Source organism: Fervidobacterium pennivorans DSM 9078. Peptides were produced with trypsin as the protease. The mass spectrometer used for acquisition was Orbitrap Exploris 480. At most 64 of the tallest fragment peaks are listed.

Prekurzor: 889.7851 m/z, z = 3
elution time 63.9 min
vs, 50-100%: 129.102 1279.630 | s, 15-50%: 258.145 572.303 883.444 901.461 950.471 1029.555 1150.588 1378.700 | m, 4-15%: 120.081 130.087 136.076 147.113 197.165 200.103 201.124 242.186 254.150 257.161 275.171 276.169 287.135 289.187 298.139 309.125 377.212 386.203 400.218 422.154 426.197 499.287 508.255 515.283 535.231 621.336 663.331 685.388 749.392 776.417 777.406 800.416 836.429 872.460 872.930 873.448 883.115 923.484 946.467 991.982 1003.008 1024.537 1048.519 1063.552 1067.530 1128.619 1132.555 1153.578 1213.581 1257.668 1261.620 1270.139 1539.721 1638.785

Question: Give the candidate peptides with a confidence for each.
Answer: KLYEELFTEQEEVKTDIPAEQK
ID confidence: confident

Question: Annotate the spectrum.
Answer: 120.081 is imm F, 129.102 is y1-H2O, 130.087 is y1-NH3, 136.076 is imm Y, 147.113 is y1, 242.186 is b2, 257.161 is y2-H2O, 258.145 is y2-NH3, 275.171 is y2, 298.139 is int PAE, 386.203 is y3-H2O, 422.154 is int YEE, 426.197 is int PAEQ, 515.283 is y9(2+), 572.303 is y5, 663.331 is b5, 685.388 is y6, 776.417 is b6, 800.416 is y7, 872.930 is y15(2+), 883.444 is y8-H2O, 901.461 is y8, 923.484 is b7, 946.467 is y16(2+), 991.982 is b16(2+), 1003.008 is y17(2+), 1024.537 is b8, 1029.555 is y9, 1048.519 is b17(2+), 1067.530 is y18(2+), 1128.619 is y10, 1153.578 is b9, 1213.581 is y20(2+), 1257.668 is y11, 1261.620 is y21-NH3(2+), 1539.721 is b12, 1638.785 is b13
Likely also present: LSAQVESLNSQLMTTR [z=2] - 201.124 is b2, 276.169 is y2, 377.212 is y3, 400.218 is b4, 499.287 is b5, 508.255 is y4, 621.336 is y5, 749.392 is y6, 836.429 is y7, 950.471 is y8, 1063.552 is y9, 1150.588 is y10, 1279.630 is y11, 1378.700 is y12